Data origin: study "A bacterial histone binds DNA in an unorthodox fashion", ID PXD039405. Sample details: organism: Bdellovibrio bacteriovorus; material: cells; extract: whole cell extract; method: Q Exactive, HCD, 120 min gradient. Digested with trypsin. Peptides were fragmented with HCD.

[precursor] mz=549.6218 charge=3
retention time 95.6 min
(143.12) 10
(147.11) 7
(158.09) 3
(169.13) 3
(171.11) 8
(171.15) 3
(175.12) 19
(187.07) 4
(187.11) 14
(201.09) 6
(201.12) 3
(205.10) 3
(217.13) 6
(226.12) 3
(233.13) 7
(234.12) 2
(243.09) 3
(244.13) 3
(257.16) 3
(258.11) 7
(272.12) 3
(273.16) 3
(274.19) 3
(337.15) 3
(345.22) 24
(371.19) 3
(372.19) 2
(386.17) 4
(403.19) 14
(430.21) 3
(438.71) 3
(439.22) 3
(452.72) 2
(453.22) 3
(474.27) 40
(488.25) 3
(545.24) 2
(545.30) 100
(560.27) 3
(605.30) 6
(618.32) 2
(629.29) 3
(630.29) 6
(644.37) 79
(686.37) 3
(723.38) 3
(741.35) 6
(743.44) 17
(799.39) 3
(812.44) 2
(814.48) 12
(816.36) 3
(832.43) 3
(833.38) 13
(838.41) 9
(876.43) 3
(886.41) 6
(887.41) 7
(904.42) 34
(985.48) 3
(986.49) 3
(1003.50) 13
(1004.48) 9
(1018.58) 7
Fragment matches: 175.12 is y1, 274.19 is y2, 345.22 is y3, 474.27 is y4, 545.30 is y5, 273.16 is y5^2, 644.37 is y6, 743.44 is y7, 814.48 is y8, 258.11 is b3, 386.17 is b4, 629.29 is b6, 833.38 is b8, 904.42 is b9, 158.09 is y1-17, 257.16 is y2-17, 686.37 is y13-18^2, 886.41 is b9-18, 985.48 is b10-18, 143.12 is AV-28 internal, 171.11 is AV internal, 187.07 is GE internal, 201.09 is AE internal, 205.10 is GF internal, 244.13 is GK[Carboxymethyl] internal, 272.12 is AEA internal, 371.19 is VAEA internal, 372.19 is QGK[Carboxymethyl] internal, 986.49 is b10-18 iso1
Possible peptides:
1. AGEQGK[Carboxymethyl]GFAVVAEAVR (70%)
2. something else (30%)
Precursor neutral mass: 1645.844 Da